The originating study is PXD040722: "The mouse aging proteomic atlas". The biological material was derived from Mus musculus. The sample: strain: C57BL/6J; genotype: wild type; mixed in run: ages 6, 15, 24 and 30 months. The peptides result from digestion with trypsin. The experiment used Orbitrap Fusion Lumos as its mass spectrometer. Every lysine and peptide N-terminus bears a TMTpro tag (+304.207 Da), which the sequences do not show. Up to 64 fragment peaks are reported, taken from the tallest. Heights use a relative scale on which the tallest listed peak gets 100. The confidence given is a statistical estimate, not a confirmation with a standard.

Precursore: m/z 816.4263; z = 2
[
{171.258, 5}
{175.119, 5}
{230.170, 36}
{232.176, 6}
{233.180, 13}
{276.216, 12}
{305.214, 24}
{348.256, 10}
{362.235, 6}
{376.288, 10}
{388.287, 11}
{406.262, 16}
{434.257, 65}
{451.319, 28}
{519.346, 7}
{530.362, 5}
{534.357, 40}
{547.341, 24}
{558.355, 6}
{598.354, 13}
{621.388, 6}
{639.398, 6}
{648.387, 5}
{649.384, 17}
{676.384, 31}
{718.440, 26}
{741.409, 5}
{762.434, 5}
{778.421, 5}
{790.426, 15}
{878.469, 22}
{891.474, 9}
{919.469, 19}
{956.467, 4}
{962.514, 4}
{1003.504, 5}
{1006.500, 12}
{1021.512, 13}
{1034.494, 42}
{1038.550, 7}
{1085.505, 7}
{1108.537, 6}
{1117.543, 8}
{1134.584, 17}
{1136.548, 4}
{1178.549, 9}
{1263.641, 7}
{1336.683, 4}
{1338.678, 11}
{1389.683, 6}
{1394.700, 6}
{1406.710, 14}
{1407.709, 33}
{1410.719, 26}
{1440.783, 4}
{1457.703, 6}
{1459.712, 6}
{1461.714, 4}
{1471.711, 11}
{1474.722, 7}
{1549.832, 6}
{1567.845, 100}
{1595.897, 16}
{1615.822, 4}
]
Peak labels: 451.319 = y1, 598.354 = y2, 956.467 = y5, 1085.505 = y6, 434.257 = b1, 547.341 = b2, 676.384 = b3, 790.426 = b4, 919.469 = b5, 1034.494 = b6, 534.357 = y2-CH4SO, 649.384 = y3-CH4SO, 778.421 = y4-CH4SO, 1021.512 = y6-CH4SO, 406.262 = a1, 519.346 = a2, 648.387 = a3, 762.434 = a4, 891.474 = a5, 1006.500 = a6, 305.214 = intact tag
What it could be:
1. EIENEDM[Oxidation]K (high)
Monoisotopic mass: 1630.8369 Da
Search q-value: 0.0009
Protein: Protein diaphanous homolog 1 (Diaph1, O08808)
Protein positions: 343-350
Observed mass: 1630.838 Da